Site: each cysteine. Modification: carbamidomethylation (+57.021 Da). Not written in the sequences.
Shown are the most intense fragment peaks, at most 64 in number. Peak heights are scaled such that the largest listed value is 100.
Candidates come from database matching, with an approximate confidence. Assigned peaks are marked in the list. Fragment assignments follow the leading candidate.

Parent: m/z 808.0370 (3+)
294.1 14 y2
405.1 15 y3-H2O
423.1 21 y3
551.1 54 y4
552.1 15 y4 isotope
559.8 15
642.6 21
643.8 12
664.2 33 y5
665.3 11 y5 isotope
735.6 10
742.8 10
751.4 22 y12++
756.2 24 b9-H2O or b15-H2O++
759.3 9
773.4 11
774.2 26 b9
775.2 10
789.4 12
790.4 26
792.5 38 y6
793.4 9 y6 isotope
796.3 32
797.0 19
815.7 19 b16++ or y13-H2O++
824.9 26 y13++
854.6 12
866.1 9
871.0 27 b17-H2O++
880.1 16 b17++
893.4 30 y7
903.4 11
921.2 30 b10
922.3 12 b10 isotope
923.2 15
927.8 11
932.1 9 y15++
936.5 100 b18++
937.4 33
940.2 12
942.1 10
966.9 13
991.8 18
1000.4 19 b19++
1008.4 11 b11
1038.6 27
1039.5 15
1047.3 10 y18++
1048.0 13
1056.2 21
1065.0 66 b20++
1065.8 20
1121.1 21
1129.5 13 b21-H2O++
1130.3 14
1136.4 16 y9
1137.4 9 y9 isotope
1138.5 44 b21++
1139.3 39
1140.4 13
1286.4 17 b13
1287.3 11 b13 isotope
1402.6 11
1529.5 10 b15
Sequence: AGAEGSSN(deam)VFSMFDQTQIQEFK - fairly confident
PTMs: deamidation on N8; Theoretical neutral mass: 2421.0795 Da; Error: +4.0 ppm; Intensity explained: 60%; Bond coverage: 13 of 21; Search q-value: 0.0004; Observed mass: 2421.089 Da; Stretches of unproven order: A1-E4, G5-S7, N8-V9, M12-F13, D14-Q15

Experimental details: The proteins underwent trypsin digestion. Fragmentation used: CID. Fragment tolerance: 0.5 m/z.